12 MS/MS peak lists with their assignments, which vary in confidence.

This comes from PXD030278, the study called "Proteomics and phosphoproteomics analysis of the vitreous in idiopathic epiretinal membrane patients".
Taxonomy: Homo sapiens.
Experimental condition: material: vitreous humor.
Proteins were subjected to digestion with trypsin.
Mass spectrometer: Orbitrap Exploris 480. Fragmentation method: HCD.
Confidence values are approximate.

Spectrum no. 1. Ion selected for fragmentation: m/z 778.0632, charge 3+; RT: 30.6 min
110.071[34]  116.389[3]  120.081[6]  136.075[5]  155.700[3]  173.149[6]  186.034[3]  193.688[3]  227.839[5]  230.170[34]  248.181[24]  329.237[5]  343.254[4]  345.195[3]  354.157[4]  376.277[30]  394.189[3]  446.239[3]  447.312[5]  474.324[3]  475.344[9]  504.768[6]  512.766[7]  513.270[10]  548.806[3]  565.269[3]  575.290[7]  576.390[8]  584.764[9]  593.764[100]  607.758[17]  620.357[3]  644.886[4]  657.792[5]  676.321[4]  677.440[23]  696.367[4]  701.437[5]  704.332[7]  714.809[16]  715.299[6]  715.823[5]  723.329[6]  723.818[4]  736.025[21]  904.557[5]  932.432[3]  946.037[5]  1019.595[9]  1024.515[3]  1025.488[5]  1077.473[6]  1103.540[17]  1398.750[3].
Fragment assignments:
- y1, 376.277
- y2, 475.344
- y3, 576.390
- y4, 677.440
- y6, 904.557
- y7, 1019.595
- b1, 345.195
- b2, 446.239
- b3, 575.290
- b4, 704.332
- b7, 1077.473
- b8²⁺, 607.758
- b10²⁺, 714.809
- imm. H, 110.071
- imm. F, 120.081
- cleaved tag, 230.170
Candidate peptides:
  (+229.16)-DTEEE(-18.01)DFHVDQVTTVK(+229.16), 45%
  (+229.16)-DTEEED(-18.01)FHVDQVTTVK(+229.16), 40%
The fragments leave the site open.
Protein's organism: Homo sapiens

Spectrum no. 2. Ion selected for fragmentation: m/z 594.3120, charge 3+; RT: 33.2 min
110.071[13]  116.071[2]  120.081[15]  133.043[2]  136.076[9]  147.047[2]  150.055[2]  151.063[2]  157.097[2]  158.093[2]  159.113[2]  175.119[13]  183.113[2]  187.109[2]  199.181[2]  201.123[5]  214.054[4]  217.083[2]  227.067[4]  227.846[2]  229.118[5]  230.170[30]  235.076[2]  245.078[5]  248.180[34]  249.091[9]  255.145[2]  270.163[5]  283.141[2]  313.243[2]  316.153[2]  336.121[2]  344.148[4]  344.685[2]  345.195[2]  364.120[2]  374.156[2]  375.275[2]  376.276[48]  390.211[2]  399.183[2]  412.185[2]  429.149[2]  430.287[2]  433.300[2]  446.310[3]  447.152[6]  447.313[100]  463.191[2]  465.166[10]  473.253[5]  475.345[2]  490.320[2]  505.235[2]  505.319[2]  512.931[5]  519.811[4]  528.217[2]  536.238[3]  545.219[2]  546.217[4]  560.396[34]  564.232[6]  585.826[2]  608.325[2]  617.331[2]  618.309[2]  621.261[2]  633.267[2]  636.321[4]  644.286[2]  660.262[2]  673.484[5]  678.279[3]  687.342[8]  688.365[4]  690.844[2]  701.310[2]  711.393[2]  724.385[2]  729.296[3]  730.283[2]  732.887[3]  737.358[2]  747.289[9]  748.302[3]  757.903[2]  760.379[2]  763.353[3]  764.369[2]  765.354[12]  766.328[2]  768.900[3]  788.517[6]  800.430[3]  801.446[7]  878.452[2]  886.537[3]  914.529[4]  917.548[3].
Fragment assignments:
- y1, 376.276
- y2, 447.313
- y3, 560.396
- y4, 673.484
- y5, 788.517
- y6, 917.548
- b2, 249.091
- b3, 336.121
- b4, 465.166
- b5, 564.232
- b6, 621.261
- b7, 678.279
- y2-NH3, 430.287
- y13-H2O²⁺, 757.903
- b4-H2O, 447.152
- b5-H2O, 546.217
- b7-H2O, 660.262
- b8-CH4SO, 701.310
- b8-H2O, 747.289
- a5, 536.238
- int VG, 157.097
- int SV-CO, 159.113
- int SV, 187.109
- int EV-CO, 201.123
- int SE, 217.083
- int ED-H2O, 227.067
- int EV, 229.118
- int M(+15.99)S, 235.076
- int ED, 245.078
- int VED, 344.148
- int M(+15.99)SE, 364.120
- cleaved tag, 230.170
Candidate peptides:
  TM(+15.99)SEVGGSVEDLIAK(+229.16), 99%
Formula: C72[13C]4H130N17[15N]O28S
Monoisotopic mass: 1779.9127 Da
Intensity explained: 56%
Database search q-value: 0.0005
Protein's organism: Homo sapiens

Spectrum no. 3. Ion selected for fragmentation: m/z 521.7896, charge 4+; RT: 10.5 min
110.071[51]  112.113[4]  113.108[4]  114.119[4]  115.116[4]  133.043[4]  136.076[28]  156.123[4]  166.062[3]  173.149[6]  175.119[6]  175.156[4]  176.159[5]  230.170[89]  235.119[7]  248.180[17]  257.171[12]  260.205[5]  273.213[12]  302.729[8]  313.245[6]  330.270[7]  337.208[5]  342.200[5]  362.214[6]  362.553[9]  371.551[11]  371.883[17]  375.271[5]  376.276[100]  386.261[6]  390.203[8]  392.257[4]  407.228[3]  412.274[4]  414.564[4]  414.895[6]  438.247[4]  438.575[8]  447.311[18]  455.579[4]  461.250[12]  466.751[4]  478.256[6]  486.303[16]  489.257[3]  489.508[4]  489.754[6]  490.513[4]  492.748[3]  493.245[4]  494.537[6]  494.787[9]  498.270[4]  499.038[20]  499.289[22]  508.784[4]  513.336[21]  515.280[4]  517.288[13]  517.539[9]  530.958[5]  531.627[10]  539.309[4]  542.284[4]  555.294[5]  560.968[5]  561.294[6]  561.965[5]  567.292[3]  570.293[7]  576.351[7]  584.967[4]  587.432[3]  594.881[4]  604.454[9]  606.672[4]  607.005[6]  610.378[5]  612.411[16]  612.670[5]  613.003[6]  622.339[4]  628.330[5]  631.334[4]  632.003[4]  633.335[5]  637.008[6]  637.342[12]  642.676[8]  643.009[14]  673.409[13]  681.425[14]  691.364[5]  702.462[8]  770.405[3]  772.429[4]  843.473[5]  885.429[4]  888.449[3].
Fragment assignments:
- y1, 376.276
- y2, 513.336
- y2²⁺, 257.171
- y3, 612.411
- y4, 772.429
- y5, 843.473
- b1, 587.432
- b2, 702.462
- b4³⁺, 414.564
- b5³⁺, 438.247
- b8³⁺, 570.293
- prec-H2O⁴⁺, 517.288
- prec-NH3⁴⁺, 517.539
- imm. H, 110.071
- imm. C(cam), 133.043
- cleaved tag, 230.170
- b4³⁺ 13C, 414.895
Candidate peptides:
  (+229.16)-K(+229.16)DK(+229.16)EAC(+57.02)VHK(+229.16) with an iron(III) ion in place of three protons (+52.911 Da) (unlocalised), 90%
Protein's organism: Homo sapiens

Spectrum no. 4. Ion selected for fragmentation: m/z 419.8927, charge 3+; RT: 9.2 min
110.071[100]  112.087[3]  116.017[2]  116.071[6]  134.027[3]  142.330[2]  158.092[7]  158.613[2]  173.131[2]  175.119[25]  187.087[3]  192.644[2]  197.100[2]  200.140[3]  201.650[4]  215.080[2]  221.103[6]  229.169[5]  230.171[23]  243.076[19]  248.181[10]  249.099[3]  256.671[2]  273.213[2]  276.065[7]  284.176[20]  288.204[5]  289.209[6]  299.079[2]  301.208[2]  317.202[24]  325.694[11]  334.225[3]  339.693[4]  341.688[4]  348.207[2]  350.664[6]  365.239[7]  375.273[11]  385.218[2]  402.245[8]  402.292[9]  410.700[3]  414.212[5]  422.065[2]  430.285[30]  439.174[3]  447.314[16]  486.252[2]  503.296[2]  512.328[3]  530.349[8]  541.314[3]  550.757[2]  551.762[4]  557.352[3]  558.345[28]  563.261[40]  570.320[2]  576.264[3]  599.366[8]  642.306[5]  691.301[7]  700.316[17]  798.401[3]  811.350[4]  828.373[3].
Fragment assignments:
- y1, 175.119
- y2, 288.204
- y4, 563.261
- y5, 700.316
- y5²⁺, 350.664
- y6, 828.373
- b1, 317.202
- b2, 430.285
- b3, 558.345
- b4²⁺, 348.207
- y1-NH3, 158.092
- y3-H2O, 385.218
- y6-NH3, 811.350
- b3-NH3, 541.314
- b4-NH3²⁺, 339.693
- a1, 289.209
- a2, 402.292
- a3, 530.349
- prec-NH3³⁺, 414.212
- int C(+57.02)N(+0.98), 276.065
- imm. H, 110.071
- imm. R-NH3, 112.087
- cleaved tag, 230.171
Candidate peptides:
  (+229.16)-SIQHC(+57.02)N(+0.98)IR, 90%
Formula: C49[13C]4H89N16[15N]O16S
Monoisotopic mass: 1256.6498 Da
Intensity explained: 62%
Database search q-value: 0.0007
Protein's organism: Homo sapiens

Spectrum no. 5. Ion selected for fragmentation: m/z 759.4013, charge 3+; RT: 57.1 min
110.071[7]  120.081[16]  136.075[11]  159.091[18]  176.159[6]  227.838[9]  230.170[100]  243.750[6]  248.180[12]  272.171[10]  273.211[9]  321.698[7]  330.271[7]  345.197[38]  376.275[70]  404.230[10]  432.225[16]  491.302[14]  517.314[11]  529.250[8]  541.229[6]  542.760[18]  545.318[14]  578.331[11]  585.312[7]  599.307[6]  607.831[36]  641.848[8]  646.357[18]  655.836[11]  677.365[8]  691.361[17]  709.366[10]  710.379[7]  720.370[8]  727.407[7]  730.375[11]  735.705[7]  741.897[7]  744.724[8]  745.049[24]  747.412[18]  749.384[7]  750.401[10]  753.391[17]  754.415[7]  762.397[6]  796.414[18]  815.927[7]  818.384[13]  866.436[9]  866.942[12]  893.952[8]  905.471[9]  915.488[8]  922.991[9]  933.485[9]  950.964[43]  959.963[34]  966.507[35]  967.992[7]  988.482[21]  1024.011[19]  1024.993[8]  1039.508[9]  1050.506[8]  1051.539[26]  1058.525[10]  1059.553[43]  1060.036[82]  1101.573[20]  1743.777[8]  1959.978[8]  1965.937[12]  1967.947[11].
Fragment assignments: nothing assigned
Candidate peptides: not identified

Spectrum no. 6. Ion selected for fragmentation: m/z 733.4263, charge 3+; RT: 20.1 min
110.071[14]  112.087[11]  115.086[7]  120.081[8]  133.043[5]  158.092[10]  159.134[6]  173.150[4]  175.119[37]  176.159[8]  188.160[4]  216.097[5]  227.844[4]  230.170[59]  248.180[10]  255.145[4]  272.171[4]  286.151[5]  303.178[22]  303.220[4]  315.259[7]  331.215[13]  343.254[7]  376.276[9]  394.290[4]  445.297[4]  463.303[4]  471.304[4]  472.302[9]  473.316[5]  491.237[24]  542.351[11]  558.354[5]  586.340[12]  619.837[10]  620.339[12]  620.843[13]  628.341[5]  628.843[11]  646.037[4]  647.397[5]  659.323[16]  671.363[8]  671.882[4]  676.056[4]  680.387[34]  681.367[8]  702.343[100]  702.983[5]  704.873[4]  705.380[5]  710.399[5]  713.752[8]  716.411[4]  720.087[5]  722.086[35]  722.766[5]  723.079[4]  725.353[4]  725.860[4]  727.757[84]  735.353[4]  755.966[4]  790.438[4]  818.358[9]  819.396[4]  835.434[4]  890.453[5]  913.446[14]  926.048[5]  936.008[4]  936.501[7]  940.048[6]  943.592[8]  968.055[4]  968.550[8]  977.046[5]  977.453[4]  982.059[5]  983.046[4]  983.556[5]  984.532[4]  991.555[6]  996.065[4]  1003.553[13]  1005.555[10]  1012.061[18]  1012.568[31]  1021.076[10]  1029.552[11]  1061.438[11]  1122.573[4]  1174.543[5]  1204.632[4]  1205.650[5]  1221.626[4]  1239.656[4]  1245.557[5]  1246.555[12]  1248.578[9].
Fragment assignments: nothing assigned
Candidate peptides: no peptide assigned

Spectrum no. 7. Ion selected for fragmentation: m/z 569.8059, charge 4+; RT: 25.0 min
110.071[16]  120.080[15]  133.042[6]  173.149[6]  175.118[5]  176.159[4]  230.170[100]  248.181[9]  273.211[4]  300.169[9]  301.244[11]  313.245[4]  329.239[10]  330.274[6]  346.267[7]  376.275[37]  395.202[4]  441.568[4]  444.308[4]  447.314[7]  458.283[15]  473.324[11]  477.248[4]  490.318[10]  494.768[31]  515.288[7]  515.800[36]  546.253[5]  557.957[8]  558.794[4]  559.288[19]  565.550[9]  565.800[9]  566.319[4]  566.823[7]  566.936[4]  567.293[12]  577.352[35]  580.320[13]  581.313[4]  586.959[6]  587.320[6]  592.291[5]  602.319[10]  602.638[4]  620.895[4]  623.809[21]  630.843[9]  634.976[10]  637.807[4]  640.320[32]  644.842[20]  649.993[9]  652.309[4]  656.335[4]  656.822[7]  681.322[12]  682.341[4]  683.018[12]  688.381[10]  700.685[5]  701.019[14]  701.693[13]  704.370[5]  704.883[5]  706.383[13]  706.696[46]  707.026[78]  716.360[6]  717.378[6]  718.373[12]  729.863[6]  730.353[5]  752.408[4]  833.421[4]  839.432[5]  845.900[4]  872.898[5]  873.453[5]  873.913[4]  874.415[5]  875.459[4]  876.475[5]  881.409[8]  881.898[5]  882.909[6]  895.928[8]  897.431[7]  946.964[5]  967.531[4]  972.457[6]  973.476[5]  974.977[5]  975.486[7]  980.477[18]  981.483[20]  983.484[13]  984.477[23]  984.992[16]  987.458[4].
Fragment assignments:
- y1, 376.275
- y2, 490.318
- y3, 577.352
- y6²⁺, 494.768
- y7²⁺, 559.288
- y8²⁺, 623.809
- y9²⁺, 681.322
- y12³⁺, 649.993
- b1, 329.239
- b4²⁺, 458.283
- b5²⁺, 515.800
- b6²⁺, 580.320
- b7²⁺, 644.842
- b8²⁺, 718.373
- a1, 301.244
- prec-NH3⁴⁺, 565.550
- imm. F, 120.080
- cleaved tag, 230.170
- prec-NH3⁴⁺ 13C, 565.800
Candidate peptides:
  (+229.16)-VNK(+229.16)DDEEFIESNK(+229.16) plus a sodium ion in place of a proton (+21.982 Da), site not determined, 90%
Protein's organism: Homo sapiens

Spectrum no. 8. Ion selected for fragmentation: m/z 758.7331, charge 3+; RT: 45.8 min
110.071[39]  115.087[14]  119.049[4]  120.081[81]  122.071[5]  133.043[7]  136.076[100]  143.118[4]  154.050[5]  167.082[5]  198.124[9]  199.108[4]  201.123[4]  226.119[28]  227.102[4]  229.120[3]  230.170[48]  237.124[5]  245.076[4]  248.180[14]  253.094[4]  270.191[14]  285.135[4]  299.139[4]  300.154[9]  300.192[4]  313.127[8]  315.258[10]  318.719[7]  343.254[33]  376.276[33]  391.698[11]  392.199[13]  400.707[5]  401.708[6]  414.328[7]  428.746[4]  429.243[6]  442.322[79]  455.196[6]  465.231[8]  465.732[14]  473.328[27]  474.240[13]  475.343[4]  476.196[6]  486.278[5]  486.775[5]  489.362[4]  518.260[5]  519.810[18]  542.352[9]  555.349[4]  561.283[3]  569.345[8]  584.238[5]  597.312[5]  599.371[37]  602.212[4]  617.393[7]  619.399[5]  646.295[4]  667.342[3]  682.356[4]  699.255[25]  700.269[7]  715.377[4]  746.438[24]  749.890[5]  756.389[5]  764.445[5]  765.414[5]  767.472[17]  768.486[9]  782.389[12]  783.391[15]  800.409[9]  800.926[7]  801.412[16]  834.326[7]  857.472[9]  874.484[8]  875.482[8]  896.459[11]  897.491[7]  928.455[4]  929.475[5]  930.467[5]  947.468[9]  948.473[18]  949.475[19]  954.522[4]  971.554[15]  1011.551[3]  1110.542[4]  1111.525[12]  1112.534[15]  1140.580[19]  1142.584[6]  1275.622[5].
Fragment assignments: nothing assigned
Candidate peptides: unidentified

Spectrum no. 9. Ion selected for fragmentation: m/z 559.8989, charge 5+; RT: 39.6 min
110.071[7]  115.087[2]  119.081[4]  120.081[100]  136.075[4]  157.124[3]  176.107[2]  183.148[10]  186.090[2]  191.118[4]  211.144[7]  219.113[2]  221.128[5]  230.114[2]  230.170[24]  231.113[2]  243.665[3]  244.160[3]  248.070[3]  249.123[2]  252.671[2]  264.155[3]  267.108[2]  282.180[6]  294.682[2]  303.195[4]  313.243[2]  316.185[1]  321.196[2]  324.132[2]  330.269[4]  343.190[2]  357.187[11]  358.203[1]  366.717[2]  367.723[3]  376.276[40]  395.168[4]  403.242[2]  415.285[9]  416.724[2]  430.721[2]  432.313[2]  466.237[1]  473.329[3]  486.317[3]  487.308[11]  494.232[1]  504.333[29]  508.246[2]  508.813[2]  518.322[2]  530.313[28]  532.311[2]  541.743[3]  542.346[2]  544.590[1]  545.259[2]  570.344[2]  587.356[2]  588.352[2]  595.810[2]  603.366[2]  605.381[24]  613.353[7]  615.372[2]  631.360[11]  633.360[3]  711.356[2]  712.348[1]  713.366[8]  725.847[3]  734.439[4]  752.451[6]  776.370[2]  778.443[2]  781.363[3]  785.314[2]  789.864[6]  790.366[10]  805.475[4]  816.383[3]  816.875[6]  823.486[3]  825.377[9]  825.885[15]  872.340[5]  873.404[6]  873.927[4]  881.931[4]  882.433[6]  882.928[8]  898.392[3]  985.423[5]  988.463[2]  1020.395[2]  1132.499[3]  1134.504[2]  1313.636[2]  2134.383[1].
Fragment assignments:
- y1, 376.276
- y2, 504.333
- y2²⁺, 252.671
- y3, 605.381
- y3²⁺, 303.195
- y4, 752.451
- y5, 823.486
- b2, 415.285
- b3, 530.313
- b4, 631.360
- b4²⁺, 316.185
- b12²⁺, 789.864
- b13²⁺, 825.377
- b14²⁺, 881.931
- y2-NH3, 487.308
- y2-NH3²⁺, 244.160
- y3-NH3, 588.352
- y3-NH3²⁺, 294.682
- y4-H2O, 734.439
- y4-H2O²⁺, 367.723
- y5-H2O, 805.475
- y5-H2O²⁺, 403.242
- b4-H2O, 613.353
- b13-H2O²⁺, 816.383
- b13-NH3²⁺, 816.875
- a1, 330.269
- a4, 603.366
- int LP-CO, 183.148
- int AF-CO, 191.118
- int LP, 211.144
- int AF, 219.113
- int TF-CO, 221.128
- int TQ, 230.114
- int TF-H2O, 231.113
- int SC(+57.02), 248.070
- int TF, 249.123
- int HE, 267.108
- int ALP, 282.180
- int GHE, 324.132
- int GHEA, 395.168
- imm. H, 110.071
- imm. F, 120.081
- cleaved tag, 230.170
- b12²⁺ 13C, 790.366
- b13²⁺ 13C, 825.885
- b14²⁺ 13C, 882.433
- b14²⁺ 13C2, 882.928
Candidate peptides:
  K(+229.16)GDTFSC(+57.02)MVGHEALPLAFTQK(+229.16), 50%
  (+229.16)-KGDTFSC(+57.02)MVGHEALPLAFTQK(+229.16), 50%
The fragments leave the site open.
Protein's organism: Homo sapiens

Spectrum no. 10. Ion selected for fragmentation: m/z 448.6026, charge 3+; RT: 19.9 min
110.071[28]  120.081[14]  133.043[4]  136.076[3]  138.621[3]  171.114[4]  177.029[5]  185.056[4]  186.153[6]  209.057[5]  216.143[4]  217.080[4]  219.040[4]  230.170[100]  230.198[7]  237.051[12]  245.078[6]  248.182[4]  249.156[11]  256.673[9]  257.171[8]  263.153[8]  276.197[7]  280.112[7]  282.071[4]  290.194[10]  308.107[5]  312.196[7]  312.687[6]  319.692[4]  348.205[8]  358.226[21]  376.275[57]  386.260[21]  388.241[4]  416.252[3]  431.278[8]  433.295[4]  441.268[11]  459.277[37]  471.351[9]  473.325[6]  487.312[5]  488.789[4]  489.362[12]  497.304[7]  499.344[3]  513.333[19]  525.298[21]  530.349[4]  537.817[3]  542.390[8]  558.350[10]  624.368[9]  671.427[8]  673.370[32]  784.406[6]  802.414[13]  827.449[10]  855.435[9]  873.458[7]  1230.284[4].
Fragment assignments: nothing assigned
Candidate peptides: no confident match

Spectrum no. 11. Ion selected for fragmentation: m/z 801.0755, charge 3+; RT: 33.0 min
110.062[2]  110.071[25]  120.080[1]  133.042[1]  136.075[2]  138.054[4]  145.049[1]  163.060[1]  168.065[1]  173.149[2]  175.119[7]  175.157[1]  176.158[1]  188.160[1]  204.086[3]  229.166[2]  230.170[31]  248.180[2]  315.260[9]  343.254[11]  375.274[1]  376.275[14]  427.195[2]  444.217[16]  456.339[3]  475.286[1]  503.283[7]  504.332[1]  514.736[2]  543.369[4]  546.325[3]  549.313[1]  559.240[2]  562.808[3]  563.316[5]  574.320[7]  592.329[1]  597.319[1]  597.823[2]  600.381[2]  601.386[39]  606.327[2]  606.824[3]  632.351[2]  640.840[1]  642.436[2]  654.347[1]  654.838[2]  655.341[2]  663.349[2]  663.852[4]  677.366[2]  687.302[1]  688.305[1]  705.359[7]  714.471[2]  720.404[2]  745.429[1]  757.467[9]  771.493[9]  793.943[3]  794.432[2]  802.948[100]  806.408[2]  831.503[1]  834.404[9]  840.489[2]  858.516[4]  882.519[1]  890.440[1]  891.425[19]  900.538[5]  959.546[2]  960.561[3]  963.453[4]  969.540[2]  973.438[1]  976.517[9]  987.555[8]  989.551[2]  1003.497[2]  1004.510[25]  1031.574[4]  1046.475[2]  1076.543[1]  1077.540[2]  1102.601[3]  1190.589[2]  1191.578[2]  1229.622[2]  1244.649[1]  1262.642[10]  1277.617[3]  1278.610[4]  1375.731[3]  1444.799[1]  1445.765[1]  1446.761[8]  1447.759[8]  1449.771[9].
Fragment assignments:
- y1, 175.119
- y4, 444.217
- y5, 559.240
- y6, 687.302
- y8, 963.453
- y9, 1076.543
- y10, 1190.589
- y11, 1277.617
- y17²⁺, 973.438
- b1, 343.254
- b2, 456.339
- b3, 543.369
- b4, 642.436
- b5, 757.467
- b6, 858.516
- b7, 987.555
- b8²⁺, 562.808
- b9²⁺, 606.327
- b10²⁺, 663.349
- y4-NH3, 427.195
- b6-H2O, 840.489
- b7-H2O, 969.540
- b9-H2O²⁺, 597.319
- b10-H2O²⁺, 654.347
- b10-NH3²⁺, 654.838
- a1, 315.260
- imm. H, 110.071
- imm. Y, 136.075
- cleaved tag, 230.170
- b9-H2O²⁺ 13C, 597.823
- b10-NH3²⁺ 13C, 655.341
- y11 13C, 1278.610
Candidate peptides:
  (+229.16)-LISVDTEHSNIYLQN(+0.98)GPDR, 98%
Formula: C101[13C]4H166N27[15N]O36
Monoisotopic mass: 2400.2124 Da
Intensity explained: 31%
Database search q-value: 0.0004
Protein's organism: Homo sapiens

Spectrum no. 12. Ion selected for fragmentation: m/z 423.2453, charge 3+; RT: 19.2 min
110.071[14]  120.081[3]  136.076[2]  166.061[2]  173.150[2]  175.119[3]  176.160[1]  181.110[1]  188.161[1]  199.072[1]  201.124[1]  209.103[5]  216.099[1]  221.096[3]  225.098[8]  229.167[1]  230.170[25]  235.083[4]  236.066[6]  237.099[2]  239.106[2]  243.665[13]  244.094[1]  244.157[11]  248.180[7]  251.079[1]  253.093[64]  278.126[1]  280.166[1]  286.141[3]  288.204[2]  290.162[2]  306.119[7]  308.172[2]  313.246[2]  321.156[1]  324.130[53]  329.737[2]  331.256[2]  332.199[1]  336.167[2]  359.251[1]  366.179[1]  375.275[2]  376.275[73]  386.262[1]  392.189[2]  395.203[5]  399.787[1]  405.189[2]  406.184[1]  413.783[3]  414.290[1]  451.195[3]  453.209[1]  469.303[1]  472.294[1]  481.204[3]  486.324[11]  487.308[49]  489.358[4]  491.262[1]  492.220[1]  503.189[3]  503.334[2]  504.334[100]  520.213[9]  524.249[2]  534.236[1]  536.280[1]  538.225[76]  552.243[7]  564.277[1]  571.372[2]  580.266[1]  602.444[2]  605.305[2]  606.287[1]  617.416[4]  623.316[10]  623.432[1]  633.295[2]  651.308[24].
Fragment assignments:
- y1, 376.275
- y2, 504.334
- y3, 617.416
- b2, 253.093
- b3, 324.130
- b5, 538.225
- b6, 651.308
- y1-NH3, 359.251
- y2-H2O, 486.324
- y2-NH3, 487.308
- y2-NH3²⁺, 244.157
- b2-H2O, 235.083
- b3-H2O, 306.119
- b4-H2O, 405.189
- b5-H2O, 520.213
- b6-H2O, 633.295
- a2, 225.098
- a6, 623.316
- int HA-CO, 181.110
- int HA, 209.103
- int AVD, 286.141
- int HAV, 308.172
- imm. H, 110.071
- cleaved tag, 230.170
Candidate peptides:
  DHAVDLIQK(+229.16), 99%
Formula: C53[13C]4H95N14[15N]O17
Monoisotopic mass: 1266.7135 Da
Intensity explained: 81%
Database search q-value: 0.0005